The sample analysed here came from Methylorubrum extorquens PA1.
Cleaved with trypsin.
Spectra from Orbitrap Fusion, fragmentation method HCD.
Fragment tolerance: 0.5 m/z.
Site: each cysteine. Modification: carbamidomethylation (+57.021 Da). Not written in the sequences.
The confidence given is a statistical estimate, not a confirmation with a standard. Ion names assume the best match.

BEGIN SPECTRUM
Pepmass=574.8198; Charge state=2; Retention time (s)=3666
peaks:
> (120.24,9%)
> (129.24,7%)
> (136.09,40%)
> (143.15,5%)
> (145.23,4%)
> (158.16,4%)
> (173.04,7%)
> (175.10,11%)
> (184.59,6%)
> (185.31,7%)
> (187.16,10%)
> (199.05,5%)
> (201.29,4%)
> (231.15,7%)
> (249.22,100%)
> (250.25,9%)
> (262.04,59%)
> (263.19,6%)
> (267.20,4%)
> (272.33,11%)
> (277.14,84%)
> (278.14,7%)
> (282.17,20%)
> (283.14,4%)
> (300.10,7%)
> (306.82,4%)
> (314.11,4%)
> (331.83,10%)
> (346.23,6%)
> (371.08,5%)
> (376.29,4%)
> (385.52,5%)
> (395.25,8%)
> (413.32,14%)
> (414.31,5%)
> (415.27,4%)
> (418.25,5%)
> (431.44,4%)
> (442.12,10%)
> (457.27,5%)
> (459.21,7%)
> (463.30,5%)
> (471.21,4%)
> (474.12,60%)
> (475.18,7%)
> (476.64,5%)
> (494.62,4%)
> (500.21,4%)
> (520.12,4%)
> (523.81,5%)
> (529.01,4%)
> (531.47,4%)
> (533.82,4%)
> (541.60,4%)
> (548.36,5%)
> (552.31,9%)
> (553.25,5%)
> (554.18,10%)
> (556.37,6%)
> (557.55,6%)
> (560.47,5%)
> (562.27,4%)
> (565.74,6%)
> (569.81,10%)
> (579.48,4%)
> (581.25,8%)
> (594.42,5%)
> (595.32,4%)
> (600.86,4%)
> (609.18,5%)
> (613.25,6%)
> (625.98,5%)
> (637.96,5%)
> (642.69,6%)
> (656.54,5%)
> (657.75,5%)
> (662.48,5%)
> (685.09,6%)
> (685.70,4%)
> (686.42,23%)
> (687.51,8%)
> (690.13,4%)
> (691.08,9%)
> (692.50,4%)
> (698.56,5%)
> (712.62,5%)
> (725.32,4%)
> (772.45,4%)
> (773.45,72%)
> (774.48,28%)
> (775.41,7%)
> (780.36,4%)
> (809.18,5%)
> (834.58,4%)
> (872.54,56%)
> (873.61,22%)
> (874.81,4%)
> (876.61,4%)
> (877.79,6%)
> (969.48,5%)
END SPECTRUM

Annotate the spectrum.
y1 +R = 175.10; y2 +S = 262.04; y4 +PD = 474.12; y6 +LV = 686.42; y7 +S = 773.45; y8 +V = 872.54; b2 +LY = 277.14; b3 +V = 376.29; b4 +S = 463.30; b7 +LVP = 772.45; a2 = 249.22; Y immonium = 136.09; y4 13C = 475.18; y6 13C = 687.51; y7 13C = 774.48; y8 13C = 873.61

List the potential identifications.
LYVSLVPDSR [confident, 99%]

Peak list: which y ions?
y1, y2, y4, y6, y7 and y8.

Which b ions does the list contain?
b2, b3, b4 and b7.

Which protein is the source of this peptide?
VOC family protein (KEC54_27120, A0AAX3WEK6), residues 20 to 29 (other genes whose proteins hold it: 2).

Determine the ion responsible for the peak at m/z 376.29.
m/z 376.29 is b3: the first 3 residues (LYV), charge 1+.